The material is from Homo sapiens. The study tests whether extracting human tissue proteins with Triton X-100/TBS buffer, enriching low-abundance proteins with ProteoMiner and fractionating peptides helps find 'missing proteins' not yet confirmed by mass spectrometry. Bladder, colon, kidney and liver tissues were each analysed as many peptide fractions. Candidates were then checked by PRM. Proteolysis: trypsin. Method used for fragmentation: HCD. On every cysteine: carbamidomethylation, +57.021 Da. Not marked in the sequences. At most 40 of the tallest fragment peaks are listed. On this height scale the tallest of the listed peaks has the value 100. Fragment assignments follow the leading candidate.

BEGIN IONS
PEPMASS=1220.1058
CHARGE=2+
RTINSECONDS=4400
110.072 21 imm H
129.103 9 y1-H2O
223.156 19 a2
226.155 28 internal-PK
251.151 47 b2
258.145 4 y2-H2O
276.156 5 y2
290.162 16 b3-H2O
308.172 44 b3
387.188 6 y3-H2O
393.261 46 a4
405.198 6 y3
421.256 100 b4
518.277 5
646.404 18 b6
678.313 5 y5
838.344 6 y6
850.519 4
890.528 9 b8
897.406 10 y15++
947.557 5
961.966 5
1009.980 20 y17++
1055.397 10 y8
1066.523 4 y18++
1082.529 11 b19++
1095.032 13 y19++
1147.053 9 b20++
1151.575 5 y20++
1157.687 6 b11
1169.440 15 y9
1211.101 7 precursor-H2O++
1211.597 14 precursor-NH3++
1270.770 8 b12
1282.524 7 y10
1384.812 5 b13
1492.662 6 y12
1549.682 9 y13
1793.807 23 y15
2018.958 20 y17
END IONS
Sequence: HLGIPKPFGPIINGCCCLEEK - very strong, 99%
Mods: only the fixed ones
Molecular formula: C107H171N29O30S3
Theoretical neutral mass: 2438.1909 Da
Mass error: +2.5 ppm
Intensity explained: 97%
Bonds covered: 15 of 20
Stretches of unproven order: P5-K6, P7-F8, P10-I11, G14-C15, C17-L18